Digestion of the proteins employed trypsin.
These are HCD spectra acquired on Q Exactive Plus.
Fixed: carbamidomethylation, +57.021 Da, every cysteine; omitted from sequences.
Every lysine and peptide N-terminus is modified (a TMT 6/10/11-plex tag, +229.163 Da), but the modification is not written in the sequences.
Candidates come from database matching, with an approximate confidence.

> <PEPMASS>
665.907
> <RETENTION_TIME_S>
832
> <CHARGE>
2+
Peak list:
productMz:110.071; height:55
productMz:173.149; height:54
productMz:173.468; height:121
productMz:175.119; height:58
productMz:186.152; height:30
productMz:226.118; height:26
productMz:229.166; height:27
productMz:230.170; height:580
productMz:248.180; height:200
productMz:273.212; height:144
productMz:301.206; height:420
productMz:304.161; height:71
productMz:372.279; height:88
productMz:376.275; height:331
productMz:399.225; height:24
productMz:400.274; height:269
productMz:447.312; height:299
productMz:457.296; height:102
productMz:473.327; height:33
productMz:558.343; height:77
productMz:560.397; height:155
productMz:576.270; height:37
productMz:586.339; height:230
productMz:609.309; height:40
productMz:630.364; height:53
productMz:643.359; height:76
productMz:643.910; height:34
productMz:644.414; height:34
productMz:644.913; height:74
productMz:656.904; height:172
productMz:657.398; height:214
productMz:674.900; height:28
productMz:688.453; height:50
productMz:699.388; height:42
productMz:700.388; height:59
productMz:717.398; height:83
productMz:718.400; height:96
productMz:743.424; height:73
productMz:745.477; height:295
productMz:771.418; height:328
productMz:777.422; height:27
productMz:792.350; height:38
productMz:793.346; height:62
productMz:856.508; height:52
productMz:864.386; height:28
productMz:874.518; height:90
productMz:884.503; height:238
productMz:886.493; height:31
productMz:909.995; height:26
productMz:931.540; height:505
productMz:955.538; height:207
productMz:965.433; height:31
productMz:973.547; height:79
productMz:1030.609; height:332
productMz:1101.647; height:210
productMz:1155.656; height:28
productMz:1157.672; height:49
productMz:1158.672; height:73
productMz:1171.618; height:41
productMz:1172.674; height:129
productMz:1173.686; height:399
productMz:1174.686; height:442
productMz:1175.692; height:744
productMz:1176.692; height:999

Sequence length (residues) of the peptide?
9 residues.

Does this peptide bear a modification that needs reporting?
No, none to report.

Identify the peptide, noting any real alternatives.
AVGEGQIAK
Confidence: 99%
Could also be: none

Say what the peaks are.
tag ion = 230.170, a1 = 273.212, b1 = 301.206, a2 = 372.279, y1 = 376.275, b2 = 400.274, y2 = 447.312, b3 = 457.296, a4 = 558.343, y3 = 560.397, b4 = 586.339, b5 = 643.359, precursor-H2O++ = 656.904, precursor-NH3++ = 657.398, y4 = 688.453, a6 = 743.424, y5 = 745.477, b6 = 771.418, y6-H2O = 856.508, y6 = 874.518, b7 = 884.503, y7 = 931.540, b8 = 955.538, y8 = 1030.609
Likely also present: VVSDSPAAATASEAGDSAR [z=3] - y1 = 175.119, y6 = 576.270, b4 = 630.364, b5 = 717.398, y8 = 792.350